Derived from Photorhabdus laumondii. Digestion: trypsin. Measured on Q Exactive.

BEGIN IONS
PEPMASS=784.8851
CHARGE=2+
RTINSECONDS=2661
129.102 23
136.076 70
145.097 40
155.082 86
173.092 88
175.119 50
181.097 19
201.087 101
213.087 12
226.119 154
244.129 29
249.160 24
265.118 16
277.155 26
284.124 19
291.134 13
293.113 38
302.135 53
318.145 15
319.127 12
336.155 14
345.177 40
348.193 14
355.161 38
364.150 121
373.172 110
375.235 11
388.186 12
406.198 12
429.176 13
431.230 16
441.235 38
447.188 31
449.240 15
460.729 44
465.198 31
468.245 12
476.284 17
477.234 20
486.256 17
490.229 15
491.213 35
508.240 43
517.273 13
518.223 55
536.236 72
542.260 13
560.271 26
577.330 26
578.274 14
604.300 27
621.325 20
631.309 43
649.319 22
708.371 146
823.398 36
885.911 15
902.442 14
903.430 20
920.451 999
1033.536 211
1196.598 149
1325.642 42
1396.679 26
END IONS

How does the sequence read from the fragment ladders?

With m/z 784.8851 and charge 2+, the precursor has a neutral mass of 1567.756 Da.

The y ladder begins at 19.018 (water plus a proton) and is read from the C-terminus:
y1 175.119: +156.101 = R
y3 375.235: +200.116 = a gap that could be L/I + S, or T + V
y4 476.284: +101.049 = T
y5 577.330: +101.046 = T
y6 708.371: +131.041 = M
y7 823.398: +115.027 = D
y8 920.451: +97.053 = P
y9 1033.536: +113.085 = L/I
y10 1196.598: +163.062 = Y
y11 1325.642: +129.044 = E
y12 1396.679: +71.037 = A
From: last y ion; to: whole peptide (MH+); difference: 172.08 = a gap that could be A + T

The b series is read from the N-terminus and starts from a proton (1.007):
b2 173.092: +172.085 = a gap that could be A + T
b3 244.129: +71.037 = A
b4 373.172: +129.043 = E
b5 536.236: +163.064 = Y
b6 649.319: +113.083 = L/I

Reading, N- to C-terminus: (172.085 Da)AEYLPDMTT(200.116 Da)R (unresolved stretches are given as masses). Mass does not tell L from I, so L stands for either.

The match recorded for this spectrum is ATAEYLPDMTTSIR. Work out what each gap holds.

172.085 Da is AT, whose residues add up to 172.085.
200.116 Da is SI, whose residues add up to 200.116.
The peptide's calculated mass is 1567.755 Da.

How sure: 99%
Peak identities:
y8+	920.451
y9+	1033.536
b3-H2O+	226.119
y10+	1196.598
y6+	708.371
AEY internal	364.150
b4+	373.172
AE internal	201.087
b2+	173.092
b2-H2O+	155.082
b5+	536.236
imm. Y	136.076
b5-H2O+	518.223
TAE internal	302.135
y1+	175.119
y8++	460.729
a5+	508.240
b6-H2O+	631.309
y11+	1325.642
a2+	145.097
a4+	345.177
EY internal	293.113
b4-H2O+	355.161
y7+	823.398
TAEY internal	465.198
b3+	244.129
y12+	1396.679
YL internal	277.155
y5+	577.330
YL-CO internal	249.160
b6+	649.319
AEYL internal	477.234
y8-NH3+	903.430
a6+	621.325
TAE-H2O internal	284.124
y4+	476.284
EY-CO internal	265.118
y8-H2O+	902.442
y9++	517.273
EYL internal	406.198
PD internal	213.087
EYL-H2O internal	388.186
y3+	375.235